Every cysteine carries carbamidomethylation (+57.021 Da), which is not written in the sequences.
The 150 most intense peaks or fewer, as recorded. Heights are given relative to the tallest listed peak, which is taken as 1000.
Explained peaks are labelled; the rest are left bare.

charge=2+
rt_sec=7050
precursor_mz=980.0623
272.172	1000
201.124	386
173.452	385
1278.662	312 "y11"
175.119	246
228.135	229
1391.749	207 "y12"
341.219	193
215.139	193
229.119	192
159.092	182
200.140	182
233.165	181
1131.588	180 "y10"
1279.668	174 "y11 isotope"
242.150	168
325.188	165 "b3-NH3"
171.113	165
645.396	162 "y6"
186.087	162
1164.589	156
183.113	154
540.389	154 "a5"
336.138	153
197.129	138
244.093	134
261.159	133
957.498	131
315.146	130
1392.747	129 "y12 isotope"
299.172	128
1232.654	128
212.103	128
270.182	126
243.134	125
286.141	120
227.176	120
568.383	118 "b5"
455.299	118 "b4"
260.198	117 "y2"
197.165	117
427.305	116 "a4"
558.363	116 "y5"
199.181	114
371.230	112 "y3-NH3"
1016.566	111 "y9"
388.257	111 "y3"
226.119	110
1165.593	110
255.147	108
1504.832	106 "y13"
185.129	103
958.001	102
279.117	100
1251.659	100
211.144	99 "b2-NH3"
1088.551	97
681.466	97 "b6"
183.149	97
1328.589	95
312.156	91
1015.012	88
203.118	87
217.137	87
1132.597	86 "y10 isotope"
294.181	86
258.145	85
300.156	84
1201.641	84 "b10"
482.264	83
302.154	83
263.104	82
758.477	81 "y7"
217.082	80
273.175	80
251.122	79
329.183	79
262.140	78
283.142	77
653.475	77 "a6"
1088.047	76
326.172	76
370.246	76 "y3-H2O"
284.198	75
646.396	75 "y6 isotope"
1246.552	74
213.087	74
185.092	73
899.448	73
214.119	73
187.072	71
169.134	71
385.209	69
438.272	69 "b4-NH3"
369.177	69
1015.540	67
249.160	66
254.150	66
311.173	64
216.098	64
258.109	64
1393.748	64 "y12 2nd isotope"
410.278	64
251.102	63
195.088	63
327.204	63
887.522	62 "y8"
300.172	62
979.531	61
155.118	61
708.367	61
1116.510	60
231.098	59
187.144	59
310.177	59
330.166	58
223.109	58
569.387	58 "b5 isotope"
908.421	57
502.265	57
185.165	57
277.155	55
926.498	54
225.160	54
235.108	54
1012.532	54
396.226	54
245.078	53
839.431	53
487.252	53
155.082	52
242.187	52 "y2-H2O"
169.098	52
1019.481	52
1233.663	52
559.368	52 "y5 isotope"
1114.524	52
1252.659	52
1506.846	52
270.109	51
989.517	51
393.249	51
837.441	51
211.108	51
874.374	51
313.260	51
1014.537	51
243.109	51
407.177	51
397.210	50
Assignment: KVNLLIFDEELSGLQLK
Conf.: 0.99
Next best: none
Modified residues: none; Theoretical neutral mass: 1958.1088 Da; Backbone bonds with an ion: 11 of 16; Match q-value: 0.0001; Species: Fusobacterium nucleatum; Precursor neutral mass: 1958.110 Da; Stretches of unproven order: K1-L4, G13-L14, L16-K17

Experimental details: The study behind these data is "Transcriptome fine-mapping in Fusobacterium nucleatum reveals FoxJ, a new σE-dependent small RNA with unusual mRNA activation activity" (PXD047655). Taxonomy: Fusobacterium nucleatum subsp. nucleatum ATCC 23726. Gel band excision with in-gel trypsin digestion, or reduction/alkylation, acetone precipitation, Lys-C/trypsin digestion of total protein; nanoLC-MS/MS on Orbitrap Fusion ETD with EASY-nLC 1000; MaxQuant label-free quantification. Conditions of this sample: strain: ATCC 23726; material: cells; genome: NZ_CP028109.1. Proteins were proteolysed with trypsin. Tandem mass spectra were obtained on Orbitrap Fusion by means of HCD fragmentation.